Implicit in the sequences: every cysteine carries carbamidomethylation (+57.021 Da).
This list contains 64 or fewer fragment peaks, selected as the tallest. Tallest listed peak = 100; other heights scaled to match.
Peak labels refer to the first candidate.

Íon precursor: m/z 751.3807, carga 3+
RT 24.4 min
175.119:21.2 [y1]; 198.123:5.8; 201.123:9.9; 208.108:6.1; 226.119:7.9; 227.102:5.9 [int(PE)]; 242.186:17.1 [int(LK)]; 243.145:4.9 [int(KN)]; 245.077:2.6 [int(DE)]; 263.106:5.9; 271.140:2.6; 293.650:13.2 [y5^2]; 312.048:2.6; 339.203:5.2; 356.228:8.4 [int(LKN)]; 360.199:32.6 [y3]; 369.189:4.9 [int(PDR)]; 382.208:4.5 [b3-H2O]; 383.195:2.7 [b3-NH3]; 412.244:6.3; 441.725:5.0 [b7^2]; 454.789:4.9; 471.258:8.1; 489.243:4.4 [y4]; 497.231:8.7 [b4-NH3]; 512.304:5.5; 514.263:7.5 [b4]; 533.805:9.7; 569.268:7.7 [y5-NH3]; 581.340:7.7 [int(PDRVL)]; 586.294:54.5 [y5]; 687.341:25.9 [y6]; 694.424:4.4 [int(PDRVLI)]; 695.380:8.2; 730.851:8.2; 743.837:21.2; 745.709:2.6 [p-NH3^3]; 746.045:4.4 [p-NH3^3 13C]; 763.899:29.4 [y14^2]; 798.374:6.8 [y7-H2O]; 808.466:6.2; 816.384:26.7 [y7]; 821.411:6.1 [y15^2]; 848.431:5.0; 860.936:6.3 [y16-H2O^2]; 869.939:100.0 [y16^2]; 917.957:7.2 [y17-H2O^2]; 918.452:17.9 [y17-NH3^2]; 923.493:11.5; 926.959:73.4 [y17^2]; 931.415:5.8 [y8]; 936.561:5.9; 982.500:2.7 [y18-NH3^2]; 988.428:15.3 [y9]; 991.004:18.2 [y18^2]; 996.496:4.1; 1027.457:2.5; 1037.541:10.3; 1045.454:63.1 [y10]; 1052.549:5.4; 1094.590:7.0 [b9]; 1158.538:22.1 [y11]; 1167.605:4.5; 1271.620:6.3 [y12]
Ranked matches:
#1 [Carbamyl]-DLKNPDRVLIGGDETPEGQR - 0.99
Modified residues: carbamylation on the N-terminus
Chemical formula: C93H154N30O35
Theoretical neutral mass: 2251.1193 Da
Precursor mass error: +0.4 ppm
From protein: UDP-glucose 6-dehydrogenase (UGDH, O60701)
Residues: 171-190
Organism: Homo sapiens
Neutral mass: 2251.120 Da

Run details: The sample derives from Homo sapiens. Recorded for this sample: material: lung tissue; clinical group: lung squamous cell carcinoma tumor; method: label-free LC-MS/MS, Q Exactive, basic reversed-phase fractionation; fraction: bRPLC fraction 05. Proteins were digested with trypsin. The technique used to fragment the peptides was HCD.